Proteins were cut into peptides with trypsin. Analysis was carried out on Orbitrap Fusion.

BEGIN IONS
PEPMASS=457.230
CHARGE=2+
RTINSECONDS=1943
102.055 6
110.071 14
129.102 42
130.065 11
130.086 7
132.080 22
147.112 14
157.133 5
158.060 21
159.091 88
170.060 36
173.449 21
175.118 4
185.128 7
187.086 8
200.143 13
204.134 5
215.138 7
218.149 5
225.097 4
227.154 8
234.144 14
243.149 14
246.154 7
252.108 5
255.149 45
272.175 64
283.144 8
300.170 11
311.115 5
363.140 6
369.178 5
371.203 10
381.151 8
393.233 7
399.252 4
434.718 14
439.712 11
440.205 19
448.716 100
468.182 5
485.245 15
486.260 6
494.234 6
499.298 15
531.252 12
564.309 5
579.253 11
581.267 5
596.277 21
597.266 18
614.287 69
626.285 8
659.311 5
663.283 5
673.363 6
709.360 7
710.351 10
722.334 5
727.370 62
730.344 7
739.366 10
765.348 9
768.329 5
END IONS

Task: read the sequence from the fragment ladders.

Converting the precursor at m/z 457.230 (2+) to neutral mass gives 912.445 Da.

We read the y series from the C-terminus, starting from water plus a proton (19.018):
y1 147.112: +128.094 = K
y2 234.144: +87.032 = S
y3 371.203: +137.059 = H
y4 485.245: +114.042 = N
y5 614.287: +129.042 = E
y6 727.370: +113.083 = L/I
Mass difference, last y ion to MH+: 186.08 = W

Answer: the peptide is WLENHSK, with calculated mass 912.445 Da. These steps cannot tell L from I.

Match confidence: firm, 99%
What each peak is:
| m/z | ion |
|---|---|
| 102.055 | imm(E) |
| 110.071 | imm(H) |
| 129.102 | y1-H2O |
| 130.086 | y1-NH3 |
| 147.112 | y1 |
| 159.091 | imm(W) |
| 225.097 | internal-HS |
| 234.144 | y2 |
| 252.108 | internal-NH |
| 272.175 | a2 |
| 300.170 | b2 |
| 363.140 | internal-ENH-H2O |
| 371.203 | y3 |
| 381.151 | internal-ENH |
| 448.716 | prec-NH3++ |
| 468.182 | internal-ENHS |
| 485.245 | y4 |
| 494.234 | internal-LENH |
| 596.277 | y5-H2O |
| 597.266 | y5-NH3 |
| 614.287 | y5 |
| 663.283 | b5-NH3 |
| 709.360 | y6-H2O |
| 710.351 | y6-NH3 |
| 727.370 | y6 |